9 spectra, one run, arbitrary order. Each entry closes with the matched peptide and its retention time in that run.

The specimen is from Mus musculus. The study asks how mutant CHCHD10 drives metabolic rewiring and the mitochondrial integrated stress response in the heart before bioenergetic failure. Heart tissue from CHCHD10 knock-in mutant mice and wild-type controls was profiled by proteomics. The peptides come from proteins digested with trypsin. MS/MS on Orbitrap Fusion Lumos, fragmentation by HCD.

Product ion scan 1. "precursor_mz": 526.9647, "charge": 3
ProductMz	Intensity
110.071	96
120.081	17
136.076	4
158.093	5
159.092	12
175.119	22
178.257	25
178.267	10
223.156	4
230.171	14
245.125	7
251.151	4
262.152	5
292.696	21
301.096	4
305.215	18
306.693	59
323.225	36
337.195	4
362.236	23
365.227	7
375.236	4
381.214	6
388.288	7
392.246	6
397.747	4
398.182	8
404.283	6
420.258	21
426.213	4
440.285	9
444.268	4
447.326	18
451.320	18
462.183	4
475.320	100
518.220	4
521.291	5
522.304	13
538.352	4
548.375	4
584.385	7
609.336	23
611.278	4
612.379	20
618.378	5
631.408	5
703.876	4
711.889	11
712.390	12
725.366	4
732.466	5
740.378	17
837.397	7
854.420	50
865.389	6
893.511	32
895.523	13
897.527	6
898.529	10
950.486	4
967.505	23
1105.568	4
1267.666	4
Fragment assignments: 175.119 = y1 +R, 262.152 = y2 +S, 375.236 = y3 +I, 522.304 = y4 +F, 609.336 = y5 +S, 740.378 = y6 +M, 854.420 = y7 +N, 967.505 = y8 +L, 362.236 = b1 +(tmtpro)-G, 475.320 = b2 +L, 612.379 = b3 +H, 306.693 = b3 2+, 420.258 = b5 2+ +LN, 158.093 = y1-NH3, 245.125 = y2-NH3, 837.397 = y7-NH3, 950.486 = y8-NH3, 447.326 = a2, 584.385 = a3, 521.291 = precursor-NH3 3+, 223.156 = LH-CO internal, 251.151 = LH internal, 110.071 = immonium H, 120.081 = immonium F, 305.215 = whole tag
Candidate: (tmtpro)-GLHLNMSFISR [99%]
RT: 66.0 min

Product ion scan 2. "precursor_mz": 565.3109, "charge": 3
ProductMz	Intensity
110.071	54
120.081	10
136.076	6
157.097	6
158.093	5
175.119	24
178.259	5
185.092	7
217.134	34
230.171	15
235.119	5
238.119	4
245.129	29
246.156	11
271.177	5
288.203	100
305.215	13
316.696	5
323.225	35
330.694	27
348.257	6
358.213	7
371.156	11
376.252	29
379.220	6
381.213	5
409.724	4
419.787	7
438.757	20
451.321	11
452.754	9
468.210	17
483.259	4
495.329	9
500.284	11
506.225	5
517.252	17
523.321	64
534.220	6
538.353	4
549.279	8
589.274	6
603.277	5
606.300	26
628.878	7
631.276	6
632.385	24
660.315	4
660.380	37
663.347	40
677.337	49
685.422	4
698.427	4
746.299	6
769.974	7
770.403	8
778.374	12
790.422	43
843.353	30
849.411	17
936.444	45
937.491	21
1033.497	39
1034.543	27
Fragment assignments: 175.119 = y1 +R, 549.279 = y4 +PYN, 606.300 = y5 +G, 677.337 = y6 +A, 790.422 = y7 +I, 937.491 = y8 +F, 1034.543 = y9 +P, 376.252 = b1 +(tmtpro)-A, 523.321 = b2 +F, 660.380 = b3 +H, 330.694 = b3 2+, 379.220 = b4 2+ +P, 452.754 = b5 2+ +F, 158.093 = y1-NH3, 589.274 = y5-NH3, 660.315 = y6-NH3, 348.257 = a1, 495.329 = a2, 632.385 = a3, 217.134 = PF-CO internal, 235.119 = HP internal, 245.129 = PF internal, 358.213 = PFI internal, 110.071 = immonium H, 120.081 = immonium F, 136.076 = immonium Y, 305.215 = whole tag
Candidate: (tmtpro)-AFHPFIAGPYNR [99%]
RT: 55.7 min

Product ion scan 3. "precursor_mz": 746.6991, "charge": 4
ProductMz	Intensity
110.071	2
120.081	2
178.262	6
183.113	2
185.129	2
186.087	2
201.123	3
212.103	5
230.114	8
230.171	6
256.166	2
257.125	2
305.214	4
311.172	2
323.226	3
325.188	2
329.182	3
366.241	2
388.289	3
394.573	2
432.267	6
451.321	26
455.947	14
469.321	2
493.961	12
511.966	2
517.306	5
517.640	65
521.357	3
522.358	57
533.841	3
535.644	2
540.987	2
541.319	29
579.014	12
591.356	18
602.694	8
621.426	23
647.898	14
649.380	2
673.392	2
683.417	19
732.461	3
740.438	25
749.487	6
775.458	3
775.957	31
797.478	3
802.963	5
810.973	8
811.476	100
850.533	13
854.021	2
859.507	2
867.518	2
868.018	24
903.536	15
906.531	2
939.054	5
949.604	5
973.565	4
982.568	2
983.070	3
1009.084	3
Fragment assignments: 451.321 = y1 +K(tmtpro), 522.358 = y2 +A, 621.426 = y3 +V, 749.487 = y4 +Q, 850.533 = y5 +T, 949.604 = y6 +V, 469.321 = b3 2+ +(tmtpro)-SK(tmtpro)L, 533.841 = b4 2+ +E, 591.356 = b5 2+ +D, 647.898 = b6 2+ +I, 683.417 = b7 2+ +A, 740.438 = b8 2+ +N, 775.957 = b9 2+ +A, 811.476 = b10 2+ +A, 868.018 = b11 2+ +L, 903.536 = b12 2+ +A, 939.054 = b13 2+ +A, 982.568 = b14 2+ +S, 732.461 = y4-NH3, 802.963 = b10-NH3 2+, 859.507 = b11-NH3 2+, 973.565 = b14-H2O 2+, 1009.084 = b15-H2O 2+, 183.113 = VT-H2O internal, 185.129 = IA internal, 186.087 = AN internal, 201.123 = VT internal, 212.103 = TQ-H2O internal, 230.114 = TQ internal, 256.166 = AAL internal, 257.125 = ANA internal, 311.172 = VTQ-H2O internal, 329.182 = VTQ internal, 305.214 = whole tag, 983.070 = b14 2+ isotope
Candidate: (tmtpro)-SK(tmtpro)LEDIANAALAASAVTQVAK(tmtpro) [99%]
RT: 100.7 min

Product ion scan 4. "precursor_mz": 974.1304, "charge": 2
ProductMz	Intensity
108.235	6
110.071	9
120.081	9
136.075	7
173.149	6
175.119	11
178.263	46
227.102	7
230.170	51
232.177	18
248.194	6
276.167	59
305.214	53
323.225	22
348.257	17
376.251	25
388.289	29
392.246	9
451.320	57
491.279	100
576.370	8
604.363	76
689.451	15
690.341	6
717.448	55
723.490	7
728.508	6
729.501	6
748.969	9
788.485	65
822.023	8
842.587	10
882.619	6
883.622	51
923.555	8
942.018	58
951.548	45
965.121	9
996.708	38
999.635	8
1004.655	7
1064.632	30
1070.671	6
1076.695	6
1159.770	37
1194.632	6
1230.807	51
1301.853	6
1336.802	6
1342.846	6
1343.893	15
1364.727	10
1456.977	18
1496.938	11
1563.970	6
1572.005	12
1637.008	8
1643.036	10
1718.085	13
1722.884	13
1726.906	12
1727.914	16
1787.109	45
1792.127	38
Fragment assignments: 451.320 = y1 +K(tmtpro), 883.622 = y2 +K(tmtpro), 996.708 = y3 +L, 1159.770 = y4 +Y, 1230.807 = y5 +A, 1343.893 = y6 +I, 1456.977 = y7 +L, 1572.005 = y8 +D, 376.251 = b1 +(tmtpro)-A, 491.279 = b2 +D, 604.363 = b3 +L, 717.448 = b4 +I, 788.485 = b5 +A, 951.548 = b6 +Y, 1064.632 = b7 +L, 1496.938 = b8 +K(tmtpro), 748.969 = b8 2+, 348.257 = a1, 576.370 = a3, 689.451 = a4, 923.555 = a6, 965.121 = precursor-H2O 2+, 136.075 = immonium Y, 305.214 = whole tag
Candidate: (tmtpro)-ADLIAYLK(tmtpro)K(tmtpro) [99%]
RT: 80.0 min

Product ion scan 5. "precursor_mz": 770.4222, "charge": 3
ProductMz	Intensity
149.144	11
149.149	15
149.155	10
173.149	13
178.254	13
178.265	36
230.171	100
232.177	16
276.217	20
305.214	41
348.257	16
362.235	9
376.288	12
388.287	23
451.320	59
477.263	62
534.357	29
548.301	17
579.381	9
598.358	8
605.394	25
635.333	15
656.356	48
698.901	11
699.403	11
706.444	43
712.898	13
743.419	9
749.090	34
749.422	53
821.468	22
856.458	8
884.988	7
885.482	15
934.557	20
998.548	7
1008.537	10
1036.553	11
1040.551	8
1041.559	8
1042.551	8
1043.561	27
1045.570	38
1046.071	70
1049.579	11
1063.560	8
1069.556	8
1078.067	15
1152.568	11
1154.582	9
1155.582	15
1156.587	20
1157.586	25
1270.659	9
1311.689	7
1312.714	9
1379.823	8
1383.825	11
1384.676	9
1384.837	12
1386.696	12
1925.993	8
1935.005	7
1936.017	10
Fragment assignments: 451.320 = y1 +K(tmtpro), 598.358 = y2 +M(ox), 998.548 = y6, 362.235 = b1 +(tmtpro)-G, 477.263 = b2 +D, 548.301 = b3 +A, 635.333 = b4 +S, 656.356 = b7 2+ +K(tmtpro)ED, 712.898 = b8 2+ +I, 856.458 = b11 2+ +DTA, 534.357 = y2-CH4SO, 605.394 = y3-CH4SO, 706.444 = y4-CH4SO, 821.468 = y5-CH4SO, 934.557 = y6-CH4SO, 1049.579 = y7-CH4SO, 749.090 = precursor-CH4SO 3+, 305.214 = whole tag, 749.422 = precursor-CH4SO 3+ isotope
Candidate: (tmtpro)-GDASK(tmtpro)EDIDTAM(ox)K(tmtpro) [98%]
RT: 30.5 min

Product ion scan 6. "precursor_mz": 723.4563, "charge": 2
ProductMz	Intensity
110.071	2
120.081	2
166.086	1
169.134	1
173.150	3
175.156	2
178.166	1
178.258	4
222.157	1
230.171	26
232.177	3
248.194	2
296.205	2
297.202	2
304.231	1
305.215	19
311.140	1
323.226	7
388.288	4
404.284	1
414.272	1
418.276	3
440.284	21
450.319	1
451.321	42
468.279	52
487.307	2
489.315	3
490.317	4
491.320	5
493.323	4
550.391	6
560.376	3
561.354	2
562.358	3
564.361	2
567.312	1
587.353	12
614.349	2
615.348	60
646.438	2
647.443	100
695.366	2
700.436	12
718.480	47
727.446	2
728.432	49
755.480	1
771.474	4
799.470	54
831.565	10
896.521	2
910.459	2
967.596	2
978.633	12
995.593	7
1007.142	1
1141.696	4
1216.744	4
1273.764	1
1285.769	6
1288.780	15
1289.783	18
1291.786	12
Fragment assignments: 451.321 = y1 +K(tmtpro), 550.391 = y2 +V, 647.443 = y3 +P, 718.480 = y4 +A, 831.565 = y5 +I, 978.633 = y6 +F, 468.279 = b1 +(tmtpro)-Y, 615.348 = b2 +F, 728.432 = b3 +I, 799.470 = b4 +A, 896.521 = b5 +P, 995.593 = b6 +V, 440.284 = a1, 587.353 = a2, 700.436 = a3, 771.474 = a4, 967.596 = a6, 120.081 = immonium F, 305.215 = whole tag
Candidate: (tmtpro)-YFIAPVK(tmtpro) [99%]
RT: 67.6 min

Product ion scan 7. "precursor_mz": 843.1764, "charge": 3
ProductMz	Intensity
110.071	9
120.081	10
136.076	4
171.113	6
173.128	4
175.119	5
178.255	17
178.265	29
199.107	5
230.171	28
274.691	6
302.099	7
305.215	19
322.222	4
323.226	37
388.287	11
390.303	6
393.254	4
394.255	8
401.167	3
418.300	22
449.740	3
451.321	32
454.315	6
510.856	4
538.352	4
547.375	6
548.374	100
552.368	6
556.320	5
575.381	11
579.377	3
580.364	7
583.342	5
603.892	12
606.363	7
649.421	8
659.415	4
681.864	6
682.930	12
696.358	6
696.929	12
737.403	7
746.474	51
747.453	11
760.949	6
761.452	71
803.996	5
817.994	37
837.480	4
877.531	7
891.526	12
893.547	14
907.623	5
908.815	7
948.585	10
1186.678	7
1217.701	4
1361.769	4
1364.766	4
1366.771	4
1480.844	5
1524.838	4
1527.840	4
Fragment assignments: 451.321 = y1 +K(tmtpro), 548.374 = y2 +P, 274.691 = y2 2+, 649.421 = y3 +T, 746.474 = y4 +P, 893.547 = y5 +F, 418.300 = b1 +(tmtpro)-I, 907.623 = b3 +GK(tmtpro), 454.315 = b3 2+, 510.856 = b4 2+ +L, 575.381 = b5 2+ +E, 603.892 = b6 2+ +G, 696.929 = b7 2+ +W, 761.452 = b8 2+ +E, 817.994 = b9 2+ +L, 891.526 = b10 2+ +F, 390.303 = a1, 171.113 = PT-CO internal, 199.107 = PT internal, 120.081 = immonium F, 305.215 = whole tag
Candidate: (tmtpro)-IGK(tmtpro)LEGWELFPTPK(tmtpro) [99%]
RT: 93.5 min

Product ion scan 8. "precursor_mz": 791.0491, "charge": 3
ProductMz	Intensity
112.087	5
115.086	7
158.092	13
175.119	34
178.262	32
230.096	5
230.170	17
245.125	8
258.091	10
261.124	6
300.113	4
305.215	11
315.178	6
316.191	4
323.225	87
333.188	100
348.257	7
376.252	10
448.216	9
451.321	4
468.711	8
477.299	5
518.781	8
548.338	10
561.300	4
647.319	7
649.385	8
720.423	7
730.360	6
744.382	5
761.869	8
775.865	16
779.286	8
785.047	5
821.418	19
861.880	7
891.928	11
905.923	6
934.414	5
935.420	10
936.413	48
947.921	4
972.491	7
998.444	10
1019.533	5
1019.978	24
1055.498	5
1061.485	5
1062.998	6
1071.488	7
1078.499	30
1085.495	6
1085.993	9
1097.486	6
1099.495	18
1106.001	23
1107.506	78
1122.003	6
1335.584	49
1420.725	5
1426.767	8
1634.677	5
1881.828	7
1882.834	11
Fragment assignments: 175.119 = y1 +R, 333.188 = y3 +AS, 448.216 = y4 +D, 561.300 = y5 +I, 821.418 = y7 +PY, 1078.499 = y9 +PC(cam), 1335.584 = y11 +PC(cam), 861.880 = y14 2+ +AC(cam)R, 947.921 = y16 2+ +AT, 998.444 = y17 2+ +T, 376.252 = b1 +(tmtpro)-A, 477.299 = b2 +T, 548.338 = b3 +A, 649.385 = b4 +T, 720.423 = b5 +A, 518.781 = b7 2+ +C(cam)R, 647.319 = b9 2+ +PC(cam), 775.865 = b11 2+ +PC(cam), 905.923 = b13 2+ +PY, 1019.978 = b15 2+ +ID, 1055.498 = b16 2+ +A, 158.092 = y1-NH3, 245.125 = y2-NH3, 315.178 = y3-H2O, 1634.677 = y13-NH3, 1019.533 = b7-NH3, 348.257 = a1, 785.047 = precursor-H2O 3+, 230.096 = PC(cam)-CO internal, 258.091 = PC(cam) internal, 261.124 = PY internal, 112.087 = immonium R-NH3, 305.215 = whole tag
Candidate: (tmtpro)-ATATAC(cam)RPC(cam)PC(cam)PYIDASR [99%]
RT: 29.9 min

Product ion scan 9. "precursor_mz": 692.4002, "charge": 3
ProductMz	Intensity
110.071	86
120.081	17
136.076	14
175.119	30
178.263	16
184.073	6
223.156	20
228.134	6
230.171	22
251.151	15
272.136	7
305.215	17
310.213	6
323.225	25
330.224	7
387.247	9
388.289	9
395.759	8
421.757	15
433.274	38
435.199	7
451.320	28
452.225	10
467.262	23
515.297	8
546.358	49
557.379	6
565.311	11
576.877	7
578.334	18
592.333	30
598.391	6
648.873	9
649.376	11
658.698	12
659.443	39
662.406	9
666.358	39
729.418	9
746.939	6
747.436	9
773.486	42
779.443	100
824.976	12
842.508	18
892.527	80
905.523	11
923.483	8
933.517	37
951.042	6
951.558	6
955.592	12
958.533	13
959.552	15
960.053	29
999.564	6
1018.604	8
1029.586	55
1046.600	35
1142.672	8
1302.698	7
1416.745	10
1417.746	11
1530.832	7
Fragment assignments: 175.119 = y1 +R, 452.225 = y3 +YN, 565.311 = y4 +L, 666.358 = y5 +T, 779.443 = y6 +I, 892.527 = y7 +I, 1029.586 = y8 +H, 515.297 = y8 2+, 1142.672 = y9 +L, 1302.698 = y10 +C(cam), 1416.745 = y11 +N, 433.274 = b1 +(tmtpro)-Q, 546.358 = b2 +L, 659.443 = b3 +L, 773.486 = b4 +N, 933.517 = b5 +C(cam), 1046.600 = b6 +L, 592.333 = b7 2+ +H, 648.873 = b8 2+ +I, 951.042 = b13 2+, 272.136 = y2-NH3, 435.199 = y3-NH3, 746.939 = b10-H2O 2+, 905.523 = a5, 1018.604 = a6, 223.156 = LH-CO internal, 228.134 = LN internal, 251.151 = LH internal, 110.071 = immonium H, 136.076 = immonium Y, 305.215 = whole tag, 649.376 = b8 2+ isotope, 747.436 = b10-H2O 2+ isotope, 1417.746 = y11 isotope
Candidate: (tmtpro)-QLLNC(cam)LHIITLYNR [99%]
RT: 87.8 min